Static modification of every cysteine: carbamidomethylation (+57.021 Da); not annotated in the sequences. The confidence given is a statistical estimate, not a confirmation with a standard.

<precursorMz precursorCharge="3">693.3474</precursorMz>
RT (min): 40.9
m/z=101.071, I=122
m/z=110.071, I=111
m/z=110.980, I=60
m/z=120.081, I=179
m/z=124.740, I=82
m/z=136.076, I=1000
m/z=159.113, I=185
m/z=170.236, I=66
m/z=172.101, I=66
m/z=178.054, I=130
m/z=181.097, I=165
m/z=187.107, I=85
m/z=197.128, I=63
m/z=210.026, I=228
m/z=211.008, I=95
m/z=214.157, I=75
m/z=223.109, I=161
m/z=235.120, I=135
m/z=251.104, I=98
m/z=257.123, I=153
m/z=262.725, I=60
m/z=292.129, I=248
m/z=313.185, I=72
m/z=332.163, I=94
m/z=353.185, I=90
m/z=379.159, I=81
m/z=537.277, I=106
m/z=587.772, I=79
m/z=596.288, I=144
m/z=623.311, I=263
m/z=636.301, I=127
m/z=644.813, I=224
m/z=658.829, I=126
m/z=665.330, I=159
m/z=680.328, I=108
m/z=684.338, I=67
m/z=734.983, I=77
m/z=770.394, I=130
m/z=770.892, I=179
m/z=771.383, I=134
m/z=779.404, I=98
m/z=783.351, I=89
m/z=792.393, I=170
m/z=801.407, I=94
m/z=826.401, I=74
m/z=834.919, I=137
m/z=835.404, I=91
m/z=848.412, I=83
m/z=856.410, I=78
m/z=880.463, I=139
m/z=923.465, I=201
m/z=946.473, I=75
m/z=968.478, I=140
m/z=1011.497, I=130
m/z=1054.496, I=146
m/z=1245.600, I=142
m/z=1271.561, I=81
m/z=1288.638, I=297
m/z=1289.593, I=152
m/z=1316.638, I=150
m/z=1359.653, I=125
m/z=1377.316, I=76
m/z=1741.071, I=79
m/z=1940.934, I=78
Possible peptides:
  VSYQQIAPHMTR(+0.98)QFQSR - fairly confident, 90%
Calculated monoisotopic mass: 2077.0163 Da | Explained intensity: 56% | Bond coverage: 8 of 16 | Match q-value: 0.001 | Measured neutral mass: 2077.020 Da
Marked peaks: 101.07 [immonium Q] | 110.07 [immonium H] | 120.08 [immonium F] | 136.08 [immonium Y] | 159.11 [a2] | 187.11 [b2] | 223.11 [internal-SY-CO] | 235.12 [internal-PH] | 251.10 [internal-SY] | 257.12 [internal-QQ] | 292.13 [internal-YQ] | 313.19 [internal-QIA] | 332.16 [b3-H2O] | 379.16 [internal-SYQ] | 537.28 [y4] | 587.77 [y9-NH3^2] | 596.29 [y9^2] | 636.30 [y10-NH3^2] | 644.81 [y10^2] | 665.33 [y5] | 680.33 [y11^2] | 771.38 [b13^2] | 792.39 [y13-NH3^2] | 856.41 [y14-NH3^2] | 923.47 [y7] | 946.47 [y15^2] | 1054.50 [y8] | 1288.64 [y10] | 1359.65 [y11]

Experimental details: Enzyme: trypsin. Tandem mass spectra were obtained on Q Exactive by means of HCD fragmentation.